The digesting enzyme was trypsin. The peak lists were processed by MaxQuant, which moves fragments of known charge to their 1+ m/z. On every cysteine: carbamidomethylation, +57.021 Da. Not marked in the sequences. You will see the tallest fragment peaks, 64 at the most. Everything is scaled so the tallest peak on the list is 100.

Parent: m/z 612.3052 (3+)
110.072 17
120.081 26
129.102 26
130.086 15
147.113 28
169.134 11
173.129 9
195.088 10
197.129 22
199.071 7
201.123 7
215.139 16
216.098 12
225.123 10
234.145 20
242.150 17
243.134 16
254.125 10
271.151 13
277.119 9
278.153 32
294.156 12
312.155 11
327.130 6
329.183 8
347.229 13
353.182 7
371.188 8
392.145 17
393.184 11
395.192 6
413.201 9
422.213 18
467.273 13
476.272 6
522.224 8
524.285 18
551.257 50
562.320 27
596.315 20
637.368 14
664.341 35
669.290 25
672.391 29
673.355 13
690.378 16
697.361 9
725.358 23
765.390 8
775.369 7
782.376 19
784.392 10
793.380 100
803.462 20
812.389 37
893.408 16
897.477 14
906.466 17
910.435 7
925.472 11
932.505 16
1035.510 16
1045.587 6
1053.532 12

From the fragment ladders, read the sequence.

The precursor's neutral mass is 1833.894 Da, given m/z 612.3052 and charge 3+.

y ladder, starting at 19.018 for water plus a proton, read from the C-terminus:
y1 147.113: +128.095 = K
y2 278.153: +131.040 = M
y3 393.184: +115.031 = D
y4 522.224: +129.040 = E
y5 669.290: +147.066 = F
y6 782.376: +113.086 = L/I
y7 910.435: +128.059 = Q
From the final y ion to the whole peptide (MH+): 924.47 = an unread stretch

Take a proton (1.007) as the start and read the b series from the N-terminus:
b2 271.151: +270.144 = a gap that may be N + R (this step gives no order)
b4 467.273: +196.122 = a gap that may be P + V (this step gives no order)
b5 596.315: +129.042 = E
b6 725.358: +129.043 = E
b7 812.389: +87.031 = S
b8 925.472: +113.083 = L/I
b9 1053.532: +128.060 = Q

Together the steps give <270.144><196.122>EESLQLFEDMK, with each open stretch written as its mass. Leu and Ile weigh the same, so both are written L.

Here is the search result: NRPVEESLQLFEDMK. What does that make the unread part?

- NR: calculated 270.144, observed 270.144
- PV: calculated 196.121, observed 196.122
The whole peptide comes to 1833.893 Da, against 1833.894 measured.

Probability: 99%
Peak labels: 147.113 y1, 278.153 y2, 393.184 y3, 522.224 y4, 669.290 y5, 782.376 y6, 910.435 y7, 271.151 b2, 467.273 b4, 596.315 b5, 725.358 b6, 812.389 b7, 925.472 b8, 1053.532 b9, 129.102 y1-18, 130.086 y1-17, 893.408 y7-17, 254.125 b2-17, 697.361 a6, 784.392 a7, 897.477 a8, 329.183 int SLQ, 392.145 int FED, 120.081 Imm-F